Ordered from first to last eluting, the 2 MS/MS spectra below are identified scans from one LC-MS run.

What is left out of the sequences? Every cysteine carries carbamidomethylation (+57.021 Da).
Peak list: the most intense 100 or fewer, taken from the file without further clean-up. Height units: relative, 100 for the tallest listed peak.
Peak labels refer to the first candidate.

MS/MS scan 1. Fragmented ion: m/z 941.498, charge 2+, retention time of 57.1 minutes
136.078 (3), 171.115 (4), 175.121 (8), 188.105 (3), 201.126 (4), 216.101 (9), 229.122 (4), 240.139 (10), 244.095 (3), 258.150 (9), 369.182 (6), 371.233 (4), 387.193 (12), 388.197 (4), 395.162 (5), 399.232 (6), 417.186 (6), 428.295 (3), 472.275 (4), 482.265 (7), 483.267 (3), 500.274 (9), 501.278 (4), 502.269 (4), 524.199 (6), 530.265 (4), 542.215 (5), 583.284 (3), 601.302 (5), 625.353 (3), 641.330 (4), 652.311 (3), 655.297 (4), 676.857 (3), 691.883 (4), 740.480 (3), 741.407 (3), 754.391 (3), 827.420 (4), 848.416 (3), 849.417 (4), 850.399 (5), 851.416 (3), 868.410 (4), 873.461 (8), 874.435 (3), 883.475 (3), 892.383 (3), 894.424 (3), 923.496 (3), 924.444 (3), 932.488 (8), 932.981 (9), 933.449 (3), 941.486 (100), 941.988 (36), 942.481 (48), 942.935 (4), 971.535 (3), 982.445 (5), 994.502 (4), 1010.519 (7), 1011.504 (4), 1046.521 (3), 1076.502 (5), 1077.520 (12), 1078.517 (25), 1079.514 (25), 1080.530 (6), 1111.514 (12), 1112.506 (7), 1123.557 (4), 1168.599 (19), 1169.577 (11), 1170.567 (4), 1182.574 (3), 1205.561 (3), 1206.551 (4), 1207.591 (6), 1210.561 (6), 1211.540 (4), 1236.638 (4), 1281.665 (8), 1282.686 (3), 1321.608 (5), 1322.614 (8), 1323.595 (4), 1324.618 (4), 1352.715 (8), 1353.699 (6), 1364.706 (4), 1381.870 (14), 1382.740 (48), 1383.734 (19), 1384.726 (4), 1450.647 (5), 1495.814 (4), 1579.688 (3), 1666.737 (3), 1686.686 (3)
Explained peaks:
175.121,y1
201.126,a2
229.122,b2
417.186,b4
502.269,y4
530.265,b5
583.284,b6-H2O
601.302,b6
641.330,y12²⁺
676.857,y13²⁺
827.420,y16²⁺
873.461,y8
932.488,p-H2O²⁺
932.981,p-H2O²⁺+i
941.486,p²⁺
941.988,p²⁺+i
1010.519,y9
1168.599,y11
1281.665,y12
1352.715,y13
Plausible peptides: {"DLMGLAIGTHGSNIQQAR": "99%"}

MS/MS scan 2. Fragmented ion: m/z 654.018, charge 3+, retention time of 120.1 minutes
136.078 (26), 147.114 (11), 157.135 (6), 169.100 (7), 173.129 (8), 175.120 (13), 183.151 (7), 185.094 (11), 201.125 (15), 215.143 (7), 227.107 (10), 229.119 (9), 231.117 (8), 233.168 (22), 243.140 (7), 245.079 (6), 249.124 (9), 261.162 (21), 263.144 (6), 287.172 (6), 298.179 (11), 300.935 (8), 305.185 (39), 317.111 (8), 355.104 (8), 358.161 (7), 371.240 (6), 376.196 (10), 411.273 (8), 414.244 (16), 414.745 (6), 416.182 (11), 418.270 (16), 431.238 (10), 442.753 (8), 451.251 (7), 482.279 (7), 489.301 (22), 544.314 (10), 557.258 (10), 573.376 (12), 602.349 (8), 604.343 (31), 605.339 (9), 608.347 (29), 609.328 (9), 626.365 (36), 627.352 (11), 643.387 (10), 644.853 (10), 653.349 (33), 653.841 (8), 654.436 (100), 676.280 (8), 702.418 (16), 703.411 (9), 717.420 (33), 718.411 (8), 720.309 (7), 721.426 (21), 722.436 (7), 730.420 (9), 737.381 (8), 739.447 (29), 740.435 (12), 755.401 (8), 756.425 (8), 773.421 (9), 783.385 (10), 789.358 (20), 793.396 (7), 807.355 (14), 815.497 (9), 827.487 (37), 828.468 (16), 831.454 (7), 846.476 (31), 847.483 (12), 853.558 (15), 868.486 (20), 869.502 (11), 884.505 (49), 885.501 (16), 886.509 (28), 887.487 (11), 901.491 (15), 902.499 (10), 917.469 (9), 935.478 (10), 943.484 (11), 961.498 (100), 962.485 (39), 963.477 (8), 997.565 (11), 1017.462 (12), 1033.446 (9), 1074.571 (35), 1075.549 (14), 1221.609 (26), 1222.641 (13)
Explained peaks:
175.120,y1
317.111,b3
414.244,y8²⁺
414.745,y8²⁺+i
416.182,b4
431.238,y4
442.753,y9²⁺
544.314,y5
626.365,y6-NH3
643.387,y6
730.420,y7
827.487,y8
884.505,y9
885.501,y9+i
997.565,y10
Plausible peptides: {"DSNVFTEVAIGPSVLNAAR": "99%"}

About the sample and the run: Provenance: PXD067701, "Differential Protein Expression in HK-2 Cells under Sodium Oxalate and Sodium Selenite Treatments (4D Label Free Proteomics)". organism=Homo sapiens. Sample conditions: strain: HK-2; material: cells; treatment: sodium oxalate. The digestion used trypsin. The mass spectrometer used was Q Exactive, with HCD as the fragmentation method.